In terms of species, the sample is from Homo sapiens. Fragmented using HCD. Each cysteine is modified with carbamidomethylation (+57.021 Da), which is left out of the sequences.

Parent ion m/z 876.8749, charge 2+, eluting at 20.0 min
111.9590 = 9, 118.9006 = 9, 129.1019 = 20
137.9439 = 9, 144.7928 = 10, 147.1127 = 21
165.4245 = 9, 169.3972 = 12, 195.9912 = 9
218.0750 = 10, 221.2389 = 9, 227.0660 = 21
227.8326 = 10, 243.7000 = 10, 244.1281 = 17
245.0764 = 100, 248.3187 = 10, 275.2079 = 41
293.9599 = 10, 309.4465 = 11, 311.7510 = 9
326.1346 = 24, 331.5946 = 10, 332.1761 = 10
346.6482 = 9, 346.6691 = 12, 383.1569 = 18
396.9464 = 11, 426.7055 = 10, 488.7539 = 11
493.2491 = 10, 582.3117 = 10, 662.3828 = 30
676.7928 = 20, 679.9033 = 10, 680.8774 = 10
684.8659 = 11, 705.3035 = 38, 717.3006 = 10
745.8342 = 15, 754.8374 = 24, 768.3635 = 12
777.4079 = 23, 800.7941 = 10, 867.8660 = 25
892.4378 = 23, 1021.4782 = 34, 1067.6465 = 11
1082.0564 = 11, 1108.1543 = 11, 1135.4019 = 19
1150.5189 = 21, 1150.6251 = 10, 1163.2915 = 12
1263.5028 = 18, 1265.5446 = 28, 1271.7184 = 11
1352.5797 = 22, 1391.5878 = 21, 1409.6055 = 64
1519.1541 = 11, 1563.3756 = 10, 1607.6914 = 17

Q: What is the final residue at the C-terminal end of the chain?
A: Lysine (K)

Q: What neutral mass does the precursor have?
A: 1751.735 Da; that is (m/z − 1.00728) times 2.

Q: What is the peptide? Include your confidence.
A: EDVGSDEEDDSGKDKK [99%]

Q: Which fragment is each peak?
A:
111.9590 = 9 unassigned, 118.9006 = 9 unassigned, 129.1019 = 20 y1-18
137.9439 = 9 unassigned, 144.7928 = 10 unassigned, 147.1127 = 21 y1
165.4245 = 9 unassigned, 169.3972 = 12 unassigned, 195.9912 = 9 unassigned
218.0750 = 10 unassigned, 221.2389 = 9 unassigned, 227.0660 = 21 b2-18
227.8326 = 10 unassigned, 243.7000 = 10 unassigned, 244.1281 = 17 int. KD
245.0764 = 100 b2, 248.3187 = 10 unassigned, 275.2079 = 41 y2
293.9599 = 10 unassigned, 309.4465 = 11 unassigned, 311.7510 = 9 unassigned
326.1346 = 24 b3-18, 331.5946 = 10 unassigned, 332.1761 = 10 unassigned
346.6482 = 9 unassigned, 346.6691 = 12 unassigned, 383.1569 = 18 b4-18
396.9464 = 11 unassigned, 426.7055 = 10 unassigned, 488.7539 = 11 unassigned
493.2491 = 10 unassigned, 582.3117 = 10 unassigned, 662.3828 = 30 y6
676.7928 = 20 y12^2, 679.9033 = 10 unassigned, 680.8774 = 10 unassigned
684.8659 = 11 unassigned, 705.3035 = 38 y13^2, 717.3006 = 10 unassigned
745.8342 = 15 y14-18^2, 754.8374 = 24 y14^2, 768.3635 = 12 unassigned
777.4079 = 23 y7, 800.7941 = 10 unassigned, 867.8660 = 25 precursor-18^2
892.4378 = 23 y8, 1021.4782 = 34 y9, 1067.6465 = 11 unassigned
1082.0564 = 11 unassigned, 1108.1543 = 11 unassigned, 1135.4019 = 19 unassigned
1150.5189 = 21 y10, 1150.6251 = 10 unassigned, 1163.2915 = 12 unassigned
1263.5028 = 18 unassigned, 1265.5446 = 28 y11, 1271.7184 = 11 unassigned
1352.5797 = 22 y12, 1391.5878 = 21 y13-18, 1409.6055 = 64 y13
1519.1541 = 11 unassigned, 1563.3756 = 10 unassigned, 1607.6914 = 17 unassigned

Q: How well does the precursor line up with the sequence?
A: The calculated value is m/z 876.8739, and the resulting error is +1.1 ppm.

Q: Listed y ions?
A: y1, y2, y6, y7, y8, y9, y10, y11, y12, y13 and y14.

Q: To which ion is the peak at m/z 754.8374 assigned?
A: Ion y14^2 is the peak at m/z 754.8374: the last 14 residues (VGSDEEDDSGKDKK), charge 2+.

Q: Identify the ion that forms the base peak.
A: Peak at m/z 245.0764, assigned b2: the first 2 residues (ED), charge 1+.